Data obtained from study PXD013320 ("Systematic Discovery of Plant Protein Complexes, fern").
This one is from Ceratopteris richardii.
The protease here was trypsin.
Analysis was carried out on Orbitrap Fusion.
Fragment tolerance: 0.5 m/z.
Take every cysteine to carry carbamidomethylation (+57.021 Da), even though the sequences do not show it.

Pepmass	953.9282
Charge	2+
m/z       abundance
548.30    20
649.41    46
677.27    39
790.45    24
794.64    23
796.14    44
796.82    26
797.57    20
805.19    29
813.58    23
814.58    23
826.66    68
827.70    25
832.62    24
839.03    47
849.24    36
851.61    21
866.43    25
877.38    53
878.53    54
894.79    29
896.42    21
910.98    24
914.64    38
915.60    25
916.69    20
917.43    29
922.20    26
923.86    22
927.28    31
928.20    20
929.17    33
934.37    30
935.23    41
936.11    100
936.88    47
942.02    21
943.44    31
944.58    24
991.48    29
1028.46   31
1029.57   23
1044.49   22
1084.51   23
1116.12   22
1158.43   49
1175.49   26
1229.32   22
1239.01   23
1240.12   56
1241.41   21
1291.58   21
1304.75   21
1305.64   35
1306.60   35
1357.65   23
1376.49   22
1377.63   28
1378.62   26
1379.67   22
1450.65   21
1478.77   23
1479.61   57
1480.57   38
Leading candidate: SVGGDDAFNTFFSETGAGK
Confidence in the match: 0.90
Other candidates: n/a
Elemental formula: C83H119N21O31; Monoisotopic mass: 1905.8381 Da; Precursor mass error: +2.0 ppm; Explained intensity: 18%; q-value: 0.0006; From protein: Tubulin alpha chain (KP509_09G076600, A0A8T2U621); Observed mass: 1905.842 Da; Order not fixed by the main ion series: S1-G3, G4-D6, S13-K19
Peak assignments: 649.41 = y7 | 796.14 = y8 | 832.62 = y16²⁺ | 943.44 = y9 | 944.58 = y9 iso1 | 1044.49 = y10 | 1158.43 = y11 | 1241.41 = b12-NH3 | 1305.64 = y12 | 1306.60 = y12 iso1 | 1376.49 = y13